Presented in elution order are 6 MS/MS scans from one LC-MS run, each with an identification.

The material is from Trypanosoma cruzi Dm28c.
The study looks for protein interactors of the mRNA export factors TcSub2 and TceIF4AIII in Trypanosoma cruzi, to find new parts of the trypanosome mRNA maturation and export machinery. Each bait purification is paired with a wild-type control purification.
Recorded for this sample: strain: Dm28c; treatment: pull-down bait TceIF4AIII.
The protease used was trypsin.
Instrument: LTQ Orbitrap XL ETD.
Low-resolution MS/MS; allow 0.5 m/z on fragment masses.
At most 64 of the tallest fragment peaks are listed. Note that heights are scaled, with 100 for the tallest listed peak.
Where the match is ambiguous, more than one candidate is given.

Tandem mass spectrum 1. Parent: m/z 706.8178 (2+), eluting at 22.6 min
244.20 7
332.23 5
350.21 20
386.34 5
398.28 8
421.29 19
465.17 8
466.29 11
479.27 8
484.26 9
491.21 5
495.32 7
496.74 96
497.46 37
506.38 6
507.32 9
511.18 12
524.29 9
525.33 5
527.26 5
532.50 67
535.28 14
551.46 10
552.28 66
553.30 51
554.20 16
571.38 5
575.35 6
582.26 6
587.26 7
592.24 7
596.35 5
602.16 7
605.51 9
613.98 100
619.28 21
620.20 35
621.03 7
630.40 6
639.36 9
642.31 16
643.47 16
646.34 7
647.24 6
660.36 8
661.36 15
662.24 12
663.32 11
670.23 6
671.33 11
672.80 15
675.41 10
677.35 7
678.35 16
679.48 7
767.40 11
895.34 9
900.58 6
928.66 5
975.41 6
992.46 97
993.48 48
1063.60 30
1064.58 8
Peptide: SVYAPQQC[Carbamidomethyl]M[Oxidation]NAK (99%)
Error: -1.0 ppm
Share of listed intensity explained: 47%
Fragment annotation:
  479.27 y4
  639.36 y5
  767.40 y6
  895.34 y7
  992.46 y8
  496.74 y8 2+
  1063.60 y9
  532.50 y9 2+
  613.98 y10 2+
  350.21 b3
  421.29 b4
  646.34 b6
  975.41 y8-NH3
  993.48 y8 isotope

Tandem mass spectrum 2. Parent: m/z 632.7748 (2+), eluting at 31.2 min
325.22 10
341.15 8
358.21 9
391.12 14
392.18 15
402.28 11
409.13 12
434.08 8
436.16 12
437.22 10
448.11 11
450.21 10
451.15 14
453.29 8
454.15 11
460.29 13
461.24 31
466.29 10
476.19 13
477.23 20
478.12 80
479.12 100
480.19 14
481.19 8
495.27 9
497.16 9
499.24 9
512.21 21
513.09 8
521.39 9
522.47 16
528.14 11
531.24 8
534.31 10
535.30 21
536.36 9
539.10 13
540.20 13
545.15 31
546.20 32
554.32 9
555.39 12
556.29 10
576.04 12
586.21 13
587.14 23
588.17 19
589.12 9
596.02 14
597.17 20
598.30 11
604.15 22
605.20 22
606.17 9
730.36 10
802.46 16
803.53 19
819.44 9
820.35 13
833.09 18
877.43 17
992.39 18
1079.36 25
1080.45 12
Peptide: NASDGWVSDDAK (90%)
Error: -1.4 ppm
Share of listed intensity explained: 13%
Fragment annotation:
  448.11 y4
  535.30 y5
  820.35 y7
  877.43 y8
  992.39 y9
  1079.36 y10
  730.36 b7
  536.36 y5 isotope
  1080.45 y10 isotope

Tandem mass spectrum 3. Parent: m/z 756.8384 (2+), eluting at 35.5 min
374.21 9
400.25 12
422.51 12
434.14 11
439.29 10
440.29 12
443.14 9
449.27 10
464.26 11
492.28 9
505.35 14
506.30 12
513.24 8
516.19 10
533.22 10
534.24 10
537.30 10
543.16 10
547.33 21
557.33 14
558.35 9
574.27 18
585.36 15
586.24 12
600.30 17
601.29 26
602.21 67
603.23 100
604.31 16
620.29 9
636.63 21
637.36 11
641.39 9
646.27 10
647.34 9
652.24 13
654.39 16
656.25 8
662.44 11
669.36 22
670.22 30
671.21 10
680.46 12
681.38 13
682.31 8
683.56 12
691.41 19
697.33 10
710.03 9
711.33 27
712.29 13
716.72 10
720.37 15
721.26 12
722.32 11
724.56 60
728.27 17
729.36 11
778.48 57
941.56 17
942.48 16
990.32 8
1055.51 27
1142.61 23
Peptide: VAEASNYSWDTNR (90%)
Error: -1.2 ppm
Share of listed intensity explained: 16%
Fragment annotation:
  505.35 y4
  691.41 y5
  778.48 y6
  941.56 y7
  1055.51 y8
  1142.61 y9
  440.29 b5-H2O

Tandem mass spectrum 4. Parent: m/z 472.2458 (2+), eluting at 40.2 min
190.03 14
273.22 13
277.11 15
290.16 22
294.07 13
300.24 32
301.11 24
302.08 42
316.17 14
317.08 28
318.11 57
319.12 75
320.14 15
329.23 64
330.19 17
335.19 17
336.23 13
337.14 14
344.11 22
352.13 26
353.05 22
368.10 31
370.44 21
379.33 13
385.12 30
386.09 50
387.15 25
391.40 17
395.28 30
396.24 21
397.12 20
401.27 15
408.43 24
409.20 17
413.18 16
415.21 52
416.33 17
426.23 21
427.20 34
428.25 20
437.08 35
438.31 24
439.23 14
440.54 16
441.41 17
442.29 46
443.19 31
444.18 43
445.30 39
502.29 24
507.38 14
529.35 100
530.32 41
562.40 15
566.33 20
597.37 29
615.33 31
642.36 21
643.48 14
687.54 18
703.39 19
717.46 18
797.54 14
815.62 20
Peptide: DADLSLPGR (99%)
Error: -0.0 ppm
Share of listed intensity explained: 28%
Fragment annotation:
  329.23 y3
  442.29 y4
  529.35 y5
  642.36 y6
  379.33 y7 2+
  302.08 b3
  415.21 b4
  502.29 b5
  615.33 b6
  597.37 b6-H2O
  416.33 b4 isotope
  530.32 y5 isotope

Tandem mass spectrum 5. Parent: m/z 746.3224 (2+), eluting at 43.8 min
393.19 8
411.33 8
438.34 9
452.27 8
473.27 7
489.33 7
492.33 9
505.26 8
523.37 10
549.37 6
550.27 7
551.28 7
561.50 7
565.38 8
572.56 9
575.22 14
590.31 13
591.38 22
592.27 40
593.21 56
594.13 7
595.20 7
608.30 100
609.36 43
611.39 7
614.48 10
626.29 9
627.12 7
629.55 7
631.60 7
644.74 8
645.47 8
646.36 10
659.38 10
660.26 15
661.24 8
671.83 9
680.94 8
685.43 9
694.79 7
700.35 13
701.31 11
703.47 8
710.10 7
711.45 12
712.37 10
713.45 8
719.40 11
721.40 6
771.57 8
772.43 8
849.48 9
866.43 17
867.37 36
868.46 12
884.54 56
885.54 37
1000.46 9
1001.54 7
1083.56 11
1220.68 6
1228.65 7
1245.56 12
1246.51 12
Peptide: TAVGYNDYPTYNN (90%)
Error: -0.8 ppm
Share of listed intensity explained: 44%
Fragment annotation:
  608.30 y5
  771.57 y6
  1000.46 y8
  1220.68 y10
  492.33 b5
  721.40 b7
  884.54 b8
  1245.56 b11
  393.19 y3-NH3
  590.31 y5-H2O
  703.47 b7-H2O
  866.43 b8-H2O
  867.37 b8-NH3
  1228.65 b11-NH3
  609.36 y5 isotope
  868.46 b8-NH3 isotope
  885.54 b8 isotope

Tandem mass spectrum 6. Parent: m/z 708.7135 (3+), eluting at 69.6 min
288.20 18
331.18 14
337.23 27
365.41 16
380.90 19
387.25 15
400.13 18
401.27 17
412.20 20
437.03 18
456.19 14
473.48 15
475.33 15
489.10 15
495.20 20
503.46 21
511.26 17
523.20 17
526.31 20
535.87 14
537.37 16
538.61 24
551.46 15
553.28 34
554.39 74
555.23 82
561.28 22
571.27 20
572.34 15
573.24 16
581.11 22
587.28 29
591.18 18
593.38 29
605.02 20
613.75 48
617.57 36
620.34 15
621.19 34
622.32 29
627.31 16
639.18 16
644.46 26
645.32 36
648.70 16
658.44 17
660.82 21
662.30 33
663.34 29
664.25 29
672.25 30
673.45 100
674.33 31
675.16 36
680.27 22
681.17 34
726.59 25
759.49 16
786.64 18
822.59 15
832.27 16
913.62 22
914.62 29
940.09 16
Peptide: APQIPNFETQVLLPAMGAAR (90%)
Error: -0.5 ppm
Share of listed intensity explained: 18%
Fragment annotation:
  673.45 y7
  914.62 y17 2+
  621.19 b6
  613.75 b11 2+
  726.59 b13 2+
  940.09 b18 2+
  674.33 y7 isotope